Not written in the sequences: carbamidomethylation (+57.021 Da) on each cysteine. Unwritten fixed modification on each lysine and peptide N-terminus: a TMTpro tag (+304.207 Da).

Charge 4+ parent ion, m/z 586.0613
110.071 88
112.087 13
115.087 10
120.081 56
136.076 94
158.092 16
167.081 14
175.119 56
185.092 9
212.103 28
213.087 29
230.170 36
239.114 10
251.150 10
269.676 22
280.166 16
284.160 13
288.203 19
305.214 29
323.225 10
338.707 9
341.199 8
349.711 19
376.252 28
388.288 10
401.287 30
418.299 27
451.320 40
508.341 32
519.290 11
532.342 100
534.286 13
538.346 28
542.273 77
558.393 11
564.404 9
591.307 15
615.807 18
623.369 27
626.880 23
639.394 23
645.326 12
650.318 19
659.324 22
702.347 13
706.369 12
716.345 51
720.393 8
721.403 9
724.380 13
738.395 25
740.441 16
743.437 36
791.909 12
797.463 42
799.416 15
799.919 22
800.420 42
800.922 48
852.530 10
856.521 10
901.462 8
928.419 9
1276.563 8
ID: AGSRYEDFSNLGTTHLLR
Match probability: 0.99
Modified residues: only the fixed ones
Elemental formula: C96[13C]7H162N28[15N]2O32
Intensity explained: 49%
Bonds covered: 13 of 17
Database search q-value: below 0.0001
From protein: Cytochrome b-c1 complex subunit 2, mitochondrial (UQCRC2, P22695)
Location: 67-84
Species: Homo sapiens
Peaks accounted for: 110.071 -> imm. H | 112.087 -> imm. R-NH3 | 120.081 -> imm. F | 136.076 -> imm. Y | 158.092 -> y1-NH3 | 175.119 -> y1 | 239.114 -> internal TH | 251.150 -> internal HL | 269.676 -> y4 2+ | 288.203 -> y2 | 305.214 -> tag ion | 338.707 -> b4 2+ | 376.252 -> b1 | 401.287 -> y3 | 538.346 -> y4 | 542.273 -> b7 2+ | 615.807 -> b8 2+ | 639.394 -> y5 | 650.318 -> b9-H2O 2+ | 659.324 -> b9 2+ | 716.345 -> b10 2+ | 740.441 -> y6 | 797.463 -> y7

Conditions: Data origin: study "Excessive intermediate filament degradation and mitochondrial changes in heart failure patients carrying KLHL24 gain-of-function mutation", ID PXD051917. Material from Homo sapiens was analysed. Proteins were cut into peptides with trypsin. Acquisition: HCD on Orbitrap Exploris 480.